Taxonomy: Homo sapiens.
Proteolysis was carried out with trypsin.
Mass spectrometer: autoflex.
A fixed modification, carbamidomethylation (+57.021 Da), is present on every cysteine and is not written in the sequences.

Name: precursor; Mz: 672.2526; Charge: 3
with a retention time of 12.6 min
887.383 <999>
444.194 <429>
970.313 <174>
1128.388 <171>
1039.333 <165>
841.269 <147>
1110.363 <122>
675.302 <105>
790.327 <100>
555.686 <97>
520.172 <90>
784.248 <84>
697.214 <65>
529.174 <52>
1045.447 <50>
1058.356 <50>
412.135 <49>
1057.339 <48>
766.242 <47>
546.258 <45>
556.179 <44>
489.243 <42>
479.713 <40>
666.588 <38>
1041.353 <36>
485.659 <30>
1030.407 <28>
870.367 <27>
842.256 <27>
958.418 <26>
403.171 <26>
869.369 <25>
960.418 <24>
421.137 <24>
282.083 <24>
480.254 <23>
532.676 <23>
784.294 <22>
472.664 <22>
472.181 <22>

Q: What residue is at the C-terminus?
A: Arginine, written R.

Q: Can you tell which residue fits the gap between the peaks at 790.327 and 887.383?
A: They sit 97.056 apart, and that matches proline (P) (residue mass 97.053).

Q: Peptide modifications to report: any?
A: Yes, this peptide has phosphorylation on S3.

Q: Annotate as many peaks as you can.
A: 489.243 = y5 | 546.258 = y6 +G | 675.302 = y7 +E | 790.327 = y8 +D | 887.383 = y9 +P | 444.194 = y9^2+ | 958.418 = y10 +A | 479.713 = y10^2+ | 1045.447 = y11 +S | 697.214 = b5 | 784.248 = b6 +S | 841.269 = b7 +G | 421.137 = b7^2+ | 970.313 = b8 +E | 485.659 = b8^2+ | 1057.339 = b9 +S | 529.174 = b9^2+ | 1128.388 = b10 +A | 869.369 = y9-H2O | 766.242 = b6-H2O | 412.135 = b7-H2O^2+ | 1039.333 = b9-H2O | 520.172 = b9-H2O^2+ | 1030.407 = b10-H3PO4 | 1110.363 = b10-H2O | 555.686 = b10-H2O^2+ | 556.179 = b10-NH3^2+ | 870.367 = y9-H2O iso1

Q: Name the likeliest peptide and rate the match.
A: RES(ph)DESGESAPDEGGEGAR
Estimated confidence: near certain, 98%
Other candidates: none in contention